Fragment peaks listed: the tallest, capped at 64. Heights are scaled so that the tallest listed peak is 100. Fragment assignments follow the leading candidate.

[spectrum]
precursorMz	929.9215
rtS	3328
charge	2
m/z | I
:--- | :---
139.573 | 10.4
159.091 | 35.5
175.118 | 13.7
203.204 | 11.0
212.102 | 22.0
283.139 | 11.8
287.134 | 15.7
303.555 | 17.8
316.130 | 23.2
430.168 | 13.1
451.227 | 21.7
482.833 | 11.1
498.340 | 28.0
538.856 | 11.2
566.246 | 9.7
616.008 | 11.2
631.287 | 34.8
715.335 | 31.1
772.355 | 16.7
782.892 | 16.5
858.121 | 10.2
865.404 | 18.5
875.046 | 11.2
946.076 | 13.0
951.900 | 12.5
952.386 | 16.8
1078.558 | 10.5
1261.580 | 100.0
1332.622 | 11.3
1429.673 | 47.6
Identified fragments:
mz,ion
175.118,y1
451.227,y3
566.246,y4
865.404,y7
1261.580,y11
631.287,y11^2
1332.622,y12
1429.673,y13
715.335,y13^2
772.355,y14^2
316.130,b2
430.168,b3
287.134,y2-NH3
212.102,internal-NP
283.139,internal-NPA
159.091,imm(W)
Likeliest peptide: WENPAPNNAGLEDFER
Probability: 99%
Modified residues: none
Monoisotopic mass: 1857.8282 Da
Bond coverage: 8 of 15
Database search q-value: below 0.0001
Taxon: Bos taurus
Neutral mass: 1857.828 Da

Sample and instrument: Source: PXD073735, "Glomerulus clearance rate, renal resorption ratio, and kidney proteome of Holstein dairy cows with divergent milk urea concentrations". In terms of species, the sample is from Bos taurus. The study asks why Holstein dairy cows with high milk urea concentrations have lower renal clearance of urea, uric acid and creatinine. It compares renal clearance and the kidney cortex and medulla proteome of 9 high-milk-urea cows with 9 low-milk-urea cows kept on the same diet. Sample conditions: strain: German Holstein; material: kidney cortex and medulla; medium: total mixed ration, 15% crude protein. The sample was digested using trypsin. Instrument: Q Exactive HF.